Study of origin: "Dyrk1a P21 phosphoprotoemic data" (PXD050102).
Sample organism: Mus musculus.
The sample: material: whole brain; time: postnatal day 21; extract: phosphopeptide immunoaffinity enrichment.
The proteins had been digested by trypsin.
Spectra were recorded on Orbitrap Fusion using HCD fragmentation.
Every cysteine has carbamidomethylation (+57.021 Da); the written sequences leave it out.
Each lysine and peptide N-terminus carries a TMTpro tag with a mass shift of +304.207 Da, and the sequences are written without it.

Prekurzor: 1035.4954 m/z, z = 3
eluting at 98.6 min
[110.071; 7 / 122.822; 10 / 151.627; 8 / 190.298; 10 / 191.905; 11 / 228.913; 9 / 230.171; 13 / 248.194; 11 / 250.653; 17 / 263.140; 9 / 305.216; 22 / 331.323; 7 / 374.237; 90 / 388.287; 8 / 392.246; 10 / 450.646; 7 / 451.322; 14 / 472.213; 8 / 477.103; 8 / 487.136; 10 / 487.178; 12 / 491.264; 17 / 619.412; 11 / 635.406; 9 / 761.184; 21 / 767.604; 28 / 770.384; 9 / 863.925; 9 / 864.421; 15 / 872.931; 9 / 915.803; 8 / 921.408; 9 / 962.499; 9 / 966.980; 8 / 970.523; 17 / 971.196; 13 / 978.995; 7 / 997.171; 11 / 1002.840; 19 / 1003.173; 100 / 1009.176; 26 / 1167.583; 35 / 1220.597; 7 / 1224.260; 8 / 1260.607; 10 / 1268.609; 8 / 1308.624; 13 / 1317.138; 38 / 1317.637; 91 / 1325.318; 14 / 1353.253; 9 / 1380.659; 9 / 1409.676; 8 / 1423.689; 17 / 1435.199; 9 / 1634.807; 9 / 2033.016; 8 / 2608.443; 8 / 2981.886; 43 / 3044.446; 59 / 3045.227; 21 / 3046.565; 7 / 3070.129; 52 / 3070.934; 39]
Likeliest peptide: S[Phospho]PPPGRDESYPQELPNSVSTYRPF
Match probability: 0.90
Other candidates: none close
Chemical formula: C129[13C]7H204N33[15N]2O46P
Theoretical neutral mass: 3103.4613 Da
Error: +1.0 ppm
Backbone bonds with an ion: 6 of 23
Protein's organism: Mus musculus
Observed mass: 3103.464 Da
Peak identities:
mz,ion
263.140,y2
305.216,tag ion
472.213,b1
770.384,y6
863.925,b13-H3PO4++
864.421,b13-H3PO4++ 13C
1002.840,precursor-H3PO4+++
1167.583,y10
1268.609,y22++
1308.624,y23-NH3++
1317.138,y23++
1317.637,y23++ 13C
1634.807,y14